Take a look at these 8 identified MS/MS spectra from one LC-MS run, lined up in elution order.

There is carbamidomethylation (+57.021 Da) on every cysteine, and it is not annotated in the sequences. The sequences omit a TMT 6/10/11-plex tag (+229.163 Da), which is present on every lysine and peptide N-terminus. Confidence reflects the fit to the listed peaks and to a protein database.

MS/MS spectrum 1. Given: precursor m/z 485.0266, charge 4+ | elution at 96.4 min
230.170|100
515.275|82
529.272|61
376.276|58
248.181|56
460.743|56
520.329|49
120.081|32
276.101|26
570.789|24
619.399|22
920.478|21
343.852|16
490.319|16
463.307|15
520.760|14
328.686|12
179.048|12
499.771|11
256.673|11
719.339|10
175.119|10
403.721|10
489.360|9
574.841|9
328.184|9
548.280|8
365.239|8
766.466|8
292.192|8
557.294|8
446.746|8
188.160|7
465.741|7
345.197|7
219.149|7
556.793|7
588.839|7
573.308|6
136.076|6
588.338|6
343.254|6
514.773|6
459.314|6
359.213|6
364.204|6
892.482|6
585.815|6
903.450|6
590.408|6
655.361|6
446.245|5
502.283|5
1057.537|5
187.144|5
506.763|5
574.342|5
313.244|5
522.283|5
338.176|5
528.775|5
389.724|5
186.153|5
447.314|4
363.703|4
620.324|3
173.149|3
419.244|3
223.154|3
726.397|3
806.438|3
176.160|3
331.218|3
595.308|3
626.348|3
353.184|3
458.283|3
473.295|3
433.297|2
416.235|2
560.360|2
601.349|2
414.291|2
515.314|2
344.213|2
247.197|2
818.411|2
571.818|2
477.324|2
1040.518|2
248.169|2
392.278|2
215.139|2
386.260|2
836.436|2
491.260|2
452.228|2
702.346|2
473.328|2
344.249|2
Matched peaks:
m/z 376.276: y1+ +K
m/z 463.307: y2+ +S
m/z 520.329: y3+ +G
m/z 619.399: y4+ +V
m/z 766.466: y5+ +F
m/z 806.438: b4+
m/z 403.721: b4++
m/z 920.478: b5+ +N
m/z 460.743: b5++
m/z 1057.537: b6+ +H
m/z 529.272: b6++
m/z 353.184: b6+++
m/z 585.815: b7++ +I
m/z 223.154: y2-H2O++
m/z 903.450: b5-NH3+
m/z 452.228: b5-NH3++
m/z 1040.518: b6-NH3+
m/z 520.760: b6-NH3++
m/z 892.482: a5+
m/z 120.081: imm F
m/z 136.076: imm Y
m/z 230.170: intact tag
Peptide call: RQYENHIFVGSK at M+1
Match confidence: very strong

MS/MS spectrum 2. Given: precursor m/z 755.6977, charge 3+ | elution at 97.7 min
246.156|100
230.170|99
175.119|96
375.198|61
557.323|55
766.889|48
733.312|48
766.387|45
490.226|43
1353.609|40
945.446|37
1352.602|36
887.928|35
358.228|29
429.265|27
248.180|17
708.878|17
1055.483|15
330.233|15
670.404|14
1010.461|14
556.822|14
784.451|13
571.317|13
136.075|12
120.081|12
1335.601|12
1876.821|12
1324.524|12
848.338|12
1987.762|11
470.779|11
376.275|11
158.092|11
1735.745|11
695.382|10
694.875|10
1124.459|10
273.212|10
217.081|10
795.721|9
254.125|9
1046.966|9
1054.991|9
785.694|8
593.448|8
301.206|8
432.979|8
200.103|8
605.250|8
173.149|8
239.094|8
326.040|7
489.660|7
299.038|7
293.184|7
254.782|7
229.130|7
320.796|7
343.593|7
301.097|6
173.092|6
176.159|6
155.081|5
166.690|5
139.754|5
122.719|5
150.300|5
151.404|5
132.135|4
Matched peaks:
m/z 175.119: y1+ +R
m/z 246.156: y2+ +A
m/z 375.198: y3+ +E
m/z 490.226: y4+ +D
m/z 605.250: y5+ +D
m/z 733.312: y6+ +Q
m/z 848.338: y7+ +D
m/z 1324.524: y11+
m/z 358.228: b1+ +Q
m/z 429.265: b2+ +A
m/z 557.323: b3+ +Q
m/z 670.404: b4+ +L
m/z 784.451: b5+ +N
m/z 470.779: b6++ +R
m/z 708.878: b10++
m/z 766.387: b11++ +D
m/z 887.928: b13++ +QD
m/z 945.446: b14++ +D
m/z 158.092: y1-NH3+
m/z 229.130: y2-NH3+
m/z 330.233: a1+
m/z 200.103: int(AQ)
m/z 120.081: imm F
m/z 230.170: intact tag
m/z 766.889: b11++ isotope
Peptide call: QAQLNRAEFEDQDDEAR at M+1
Match confidence: very strong

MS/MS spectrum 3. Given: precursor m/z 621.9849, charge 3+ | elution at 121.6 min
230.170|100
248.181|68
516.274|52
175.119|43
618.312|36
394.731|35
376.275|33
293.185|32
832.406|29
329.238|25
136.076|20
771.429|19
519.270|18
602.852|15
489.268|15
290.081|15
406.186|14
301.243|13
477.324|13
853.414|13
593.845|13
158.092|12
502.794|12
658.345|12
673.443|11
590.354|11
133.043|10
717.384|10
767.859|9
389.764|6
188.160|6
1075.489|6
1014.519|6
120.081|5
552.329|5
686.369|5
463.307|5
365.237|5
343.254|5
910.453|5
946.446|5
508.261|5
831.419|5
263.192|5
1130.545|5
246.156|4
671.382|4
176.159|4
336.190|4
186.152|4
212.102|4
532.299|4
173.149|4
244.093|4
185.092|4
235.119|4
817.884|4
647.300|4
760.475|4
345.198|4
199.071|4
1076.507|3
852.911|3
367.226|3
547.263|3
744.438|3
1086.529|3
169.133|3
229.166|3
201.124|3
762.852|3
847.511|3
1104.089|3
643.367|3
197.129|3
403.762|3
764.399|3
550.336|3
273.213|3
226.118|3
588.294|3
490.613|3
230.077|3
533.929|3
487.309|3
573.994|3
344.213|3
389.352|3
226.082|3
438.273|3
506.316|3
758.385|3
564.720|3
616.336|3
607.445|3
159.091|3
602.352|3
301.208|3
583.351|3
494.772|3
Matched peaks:
m/z 175.119: y1+ +R
m/z 246.156: y2+ +A
m/z 406.186: y3+ +C
m/z 519.270: y4+ +I
m/z 394.731: y6++ +LR
m/z 516.274: y8++ +NE
m/z 767.859: y12++
m/z 329.238: b1+ +V
m/z 489.268: b2+ +C
m/z 618.312: b3+ +E
m/z 717.384: b4+ +V
m/z 832.406: b5+ +D
m/z 946.446: b6+ +N
m/z 1075.489: b7+ +E
m/z 158.092: y1-NH3+
m/z 658.345: y5-NH3+
m/z 771.429: y6-NH3+
m/z 1014.519: y8-NH3+
m/z 301.243: a1+
m/z 133.043: imm C(cam)
m/z 230.170: intact tag
Peptide call: VCEVDNELRICAR at M+1
Match confidence: very strong

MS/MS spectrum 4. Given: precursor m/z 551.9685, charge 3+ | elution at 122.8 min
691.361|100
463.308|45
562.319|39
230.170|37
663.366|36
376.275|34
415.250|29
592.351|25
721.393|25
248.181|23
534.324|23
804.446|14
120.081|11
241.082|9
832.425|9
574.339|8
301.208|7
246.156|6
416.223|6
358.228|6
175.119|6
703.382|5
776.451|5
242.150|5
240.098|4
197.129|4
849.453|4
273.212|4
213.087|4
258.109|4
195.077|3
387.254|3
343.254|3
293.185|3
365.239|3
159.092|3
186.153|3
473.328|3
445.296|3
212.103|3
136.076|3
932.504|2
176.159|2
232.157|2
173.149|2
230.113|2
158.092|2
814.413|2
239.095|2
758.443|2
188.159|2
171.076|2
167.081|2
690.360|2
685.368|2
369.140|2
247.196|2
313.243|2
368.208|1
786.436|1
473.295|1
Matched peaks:
m/z 376.275: y1+ +K
m/z 463.308: y2+ +S
m/z 232.157: y2++
m/z 592.351: y3+ +E
m/z 721.393: y4+ +E
m/z 849.453: y5+ +Q
m/z 301.208: b1+ +A
m/z 358.228: b2+ +G
m/z 415.250: b3+ +G
m/z 562.319: b4+ +F
m/z 691.361: b5+ +E
m/z 804.446: b6+ +I
m/z 932.504: b7+ +Q
m/z 445.296: y2-H2O+
m/z 574.339: y3-H2O+
m/z 703.382: y4-H2O+
m/z 832.425: y5-NH3+
m/z 416.223: y5-H2O++
m/z 786.436: b6-H2O+
m/z 273.212: a1+
m/z 387.254: a3+
m/z 534.324: a4+
m/z 663.366: a5+
m/z 776.451: a6+
m/z 230.113: int(QE-CO)
m/z 240.098: int(QE-H2O)
m/z 242.150: int(IQ)
m/z 258.109: int(QE)
m/z 120.081: imm F
m/z 230.170: intact tag
Peptide call: AGGFEIQEESK at M+1
Match confidence: very strong

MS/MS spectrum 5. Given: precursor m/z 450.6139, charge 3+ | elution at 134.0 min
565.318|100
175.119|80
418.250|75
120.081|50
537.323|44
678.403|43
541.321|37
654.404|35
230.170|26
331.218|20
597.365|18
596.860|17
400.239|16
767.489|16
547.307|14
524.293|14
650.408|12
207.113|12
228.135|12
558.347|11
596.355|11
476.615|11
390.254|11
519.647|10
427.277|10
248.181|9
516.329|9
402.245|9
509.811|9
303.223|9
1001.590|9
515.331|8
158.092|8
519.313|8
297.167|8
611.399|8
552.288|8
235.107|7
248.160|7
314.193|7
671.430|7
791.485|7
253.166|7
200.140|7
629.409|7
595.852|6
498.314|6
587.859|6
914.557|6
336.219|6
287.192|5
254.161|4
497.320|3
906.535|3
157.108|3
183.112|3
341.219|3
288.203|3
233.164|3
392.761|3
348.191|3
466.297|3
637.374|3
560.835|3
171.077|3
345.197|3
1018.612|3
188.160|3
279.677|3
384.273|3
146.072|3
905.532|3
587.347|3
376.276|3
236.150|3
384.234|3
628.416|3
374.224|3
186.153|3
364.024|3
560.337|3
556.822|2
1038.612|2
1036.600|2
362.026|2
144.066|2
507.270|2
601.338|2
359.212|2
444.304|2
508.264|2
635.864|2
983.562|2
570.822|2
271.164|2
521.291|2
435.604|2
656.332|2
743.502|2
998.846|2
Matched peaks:
m/z 175.119: y1+ +R
m/z 444.304: y3+ +LR
m/z 558.347: y4+ +N
m/z 279.677: y4++
m/z 671.430: y5+ +L
m/z 336.219: y5++
m/z 392.761: y6++ +L
m/z 466.297: y7++ +F
m/z 509.811: y8++ +S
m/z 331.218: b1+ +T
m/z 418.250: b2+ +S
m/z 565.318: b3+ +F
m/z 678.403: b4+ +L
m/z 791.485: b5+ +L
m/z 905.532: b6+ +N
m/z 1018.612: b7+ +L
m/z 587.859: b8++ +R
m/z 157.108: y1-H2O+
m/z 158.092: y1-NH3+
m/z 314.193: y2-NH3+
m/z 427.277: y3-NH3+
m/z 541.321: y4-NH3+
m/z 271.164: y4-NH3++
m/z 654.404: y5-NH3+
m/z 767.489: y6-NH3+
m/z 914.557: y7-NH3+
m/z 400.239: b2-H2O+
m/z 547.307: b3-H2O+
m/z 1001.590: b7-NH3+
m/z 303.223: a1+
m/z 390.254: a2+
m/z 537.323: a3+
m/z 650.408: a4+
m/z 200.140: int(LN-CO)
m/z 207.113: int(SF-CO)
m/z 228.135: int(LN)
m/z 235.107: int(SF)
m/z 341.219: int(LLN)
m/z 348.191: int(SFL)
m/z 384.234: int(NLR)
m/z 497.320: int(LNLR)
m/z 120.081: imm F
m/z 230.170: intact tag
m/z 906.535: b6+ isotope
Peptide call: TSFLLNLRR at M+1
Match confidence: very strong

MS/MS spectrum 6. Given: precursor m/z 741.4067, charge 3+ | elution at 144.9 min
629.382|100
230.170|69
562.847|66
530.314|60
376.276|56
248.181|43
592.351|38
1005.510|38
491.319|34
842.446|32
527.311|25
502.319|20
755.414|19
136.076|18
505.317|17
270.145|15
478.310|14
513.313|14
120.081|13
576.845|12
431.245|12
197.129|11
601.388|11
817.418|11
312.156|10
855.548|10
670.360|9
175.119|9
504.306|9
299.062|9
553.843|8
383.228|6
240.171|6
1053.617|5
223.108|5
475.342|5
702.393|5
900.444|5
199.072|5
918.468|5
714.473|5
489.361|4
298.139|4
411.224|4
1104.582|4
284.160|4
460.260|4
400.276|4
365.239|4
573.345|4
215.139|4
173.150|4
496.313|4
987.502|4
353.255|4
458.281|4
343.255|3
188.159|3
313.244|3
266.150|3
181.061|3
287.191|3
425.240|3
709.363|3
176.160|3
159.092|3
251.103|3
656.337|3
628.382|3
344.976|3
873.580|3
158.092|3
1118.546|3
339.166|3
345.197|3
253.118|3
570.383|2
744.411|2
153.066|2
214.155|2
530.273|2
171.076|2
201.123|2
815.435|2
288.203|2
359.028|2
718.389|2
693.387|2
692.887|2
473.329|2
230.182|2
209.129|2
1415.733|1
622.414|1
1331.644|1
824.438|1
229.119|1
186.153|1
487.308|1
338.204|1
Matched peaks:
m/z 376.276: y1+ +K
m/z 505.317: y2+ +E
m/z 592.351: y3+ +S
m/z 755.414: y4+ +Y
m/z 842.446: y5+ +S
m/z 1005.510: y6+ +Y
m/z 1104.582: y7+ +V
m/z 287.191: b1+ +G
m/z 431.245: b3+ +SG
m/z 530.314: b4+ +V
m/z 629.382: b5+ +V
m/z 855.548: b7+ +II
m/z 487.308: y2-H2O+
m/z 824.438: y5-H2O+
m/z 987.502: y6-H2O+
m/z 1415.733: y10-CH4SO+
m/z 1053.617: b9-CH4SO+
m/z 502.319: a4+
m/z 601.388: a5+
m/z 223.108: int(YS-CO)
m/z 251.103: int(YS)
m/z 136.076: imm Y
m/z 230.170: intact tag
Peptide call: GSGVVIIM[Oxidation]DVYSYSEK at M+1
Match confidence: strong

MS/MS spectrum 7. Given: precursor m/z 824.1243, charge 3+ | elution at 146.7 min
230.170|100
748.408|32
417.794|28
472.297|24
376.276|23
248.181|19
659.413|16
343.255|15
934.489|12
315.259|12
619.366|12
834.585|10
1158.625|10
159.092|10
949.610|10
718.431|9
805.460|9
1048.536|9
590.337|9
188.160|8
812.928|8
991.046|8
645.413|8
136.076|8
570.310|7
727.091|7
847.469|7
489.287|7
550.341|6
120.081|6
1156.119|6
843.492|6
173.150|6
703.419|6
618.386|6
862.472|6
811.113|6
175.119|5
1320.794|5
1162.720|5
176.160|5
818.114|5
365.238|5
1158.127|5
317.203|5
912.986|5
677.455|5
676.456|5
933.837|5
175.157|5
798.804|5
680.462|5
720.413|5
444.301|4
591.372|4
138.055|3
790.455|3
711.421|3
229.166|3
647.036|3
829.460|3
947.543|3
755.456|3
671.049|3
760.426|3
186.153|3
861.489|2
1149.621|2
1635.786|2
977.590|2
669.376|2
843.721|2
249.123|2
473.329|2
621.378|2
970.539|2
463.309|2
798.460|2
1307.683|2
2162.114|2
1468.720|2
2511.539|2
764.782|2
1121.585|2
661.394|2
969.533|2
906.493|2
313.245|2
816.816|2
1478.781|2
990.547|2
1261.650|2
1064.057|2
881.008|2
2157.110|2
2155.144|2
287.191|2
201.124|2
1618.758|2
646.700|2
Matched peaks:
m/z 376.276: y1+ +K
m/z 834.585: y3+ +TK
m/z 417.794: y3++
m/z 949.610: y4+ +D
m/z 1162.720: y6+ +NV
m/z 1320.794: y8+ +GT
m/z 711.421: y9++ +T
m/z 861.489: y11++ +WN
m/z 1064.057: y14++ +EFE
m/z 343.255: b1+ +I
m/z 472.297: b2+ +E
m/z 619.366: b3+ +F
m/z 748.408: b4+ +E
m/z 934.489: b5+ +W
m/z 1048.536: b6+ +N
m/z 1635.786: b12+
m/z 1618.758: b12-NH3+
m/z 315.259: a1+
m/z 444.301: a2+
m/z 591.372: a3+
m/z 720.413: a4+
m/z 906.493: a5+
m/z 818.114: p-NH3+++
m/z 120.081: imm F
m/z 159.092: imm W
m/z 230.170: intact tag
Peptide call: IEFEWNTGTNVDTKK at M+1
Match confidence: very strong

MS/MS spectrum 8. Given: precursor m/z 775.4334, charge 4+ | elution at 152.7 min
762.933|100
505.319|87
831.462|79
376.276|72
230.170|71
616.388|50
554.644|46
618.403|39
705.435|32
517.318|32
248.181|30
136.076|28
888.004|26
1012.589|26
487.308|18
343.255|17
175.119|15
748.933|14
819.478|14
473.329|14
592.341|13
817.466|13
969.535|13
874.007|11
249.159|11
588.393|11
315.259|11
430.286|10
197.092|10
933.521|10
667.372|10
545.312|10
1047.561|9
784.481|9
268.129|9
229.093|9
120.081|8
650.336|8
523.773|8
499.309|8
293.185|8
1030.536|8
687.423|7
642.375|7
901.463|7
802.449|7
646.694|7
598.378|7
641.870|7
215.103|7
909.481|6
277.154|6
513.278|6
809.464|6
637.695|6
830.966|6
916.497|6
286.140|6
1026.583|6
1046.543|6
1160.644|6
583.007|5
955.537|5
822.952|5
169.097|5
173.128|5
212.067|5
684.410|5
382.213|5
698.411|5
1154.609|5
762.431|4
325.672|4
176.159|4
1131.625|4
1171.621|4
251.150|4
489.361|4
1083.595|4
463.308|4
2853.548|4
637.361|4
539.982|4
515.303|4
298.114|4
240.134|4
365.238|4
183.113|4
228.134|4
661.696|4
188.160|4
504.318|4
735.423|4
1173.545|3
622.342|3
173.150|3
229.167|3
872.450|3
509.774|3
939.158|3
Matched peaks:
m/z 376.276: y1+ +K
m/z 505.319: y2+ +E
m/z 618.403: y3+ +I
m/z 705.435: y4+ +S
m/z 819.478: y5+ +N
m/z 933.521: y6+ +N
m/z 1047.561: y7+ +N
m/z 1160.644: y8+ +L
m/z 343.255: b1+ +I
m/z 430.286: b2+ +S
m/z 517.318: b3+ +S
m/z 616.388: b4+ +V
m/z 784.481: b6+ +PA
m/z 1012.589: b8+ +IN[Deamidated]
m/z 641.870: b10++ +NR
m/z 698.411: b11++ +L
m/z 762.933: b12++ +E
m/z 831.462: b13++ +H
m/z 554.644: b13+++
m/z 888.004: b14++ +L
m/z 592.341: b14+++
m/z 969.535: b15++ +Y
m/z 646.694: b15+++
m/z 487.308: y2-H2O+
m/z 687.423: y4-H2O+
m/z 802.449: y5-NH3+
m/z 916.497: y6-NH3+
m/z 1030.536: y7-NH3+
m/z 499.309: b3-H2O+
m/z 598.378: b4-H2O+
m/z 822.952: b13-NH3++
m/z 315.259: a1+
m/z 588.393: a4+
m/z 169.097: int(PA)
m/z 228.134: int(LN)
m/z 229.093: int(NN)
m/z 249.159: int(LY-CO)
m/z 251.150: int(HL)
m/z 277.154: int(LY)
m/z 513.278: int(NRLE)
m/z 136.076: imm Y
m/z 230.170: intact tag
m/z 642.375: b10++ isotope
Peptide call: ISSVPAIN[Deamidated]NRLEHLYLNNNSIEK at M+1
Match confidence: strong

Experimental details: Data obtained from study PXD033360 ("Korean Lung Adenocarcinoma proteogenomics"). Sampled organism(s): Homo sapiens. Sample details: material: lung tissue; clinical group: never-smoker lung adenocarcinoma without EGFR or ALK alteration; extract: tryptic peptides, high-pH reversed-phase fraction, global proteome; fraction: 2. Digested with trypsin. Note that the data were acquired on Q Exactive with HCD fragmentation.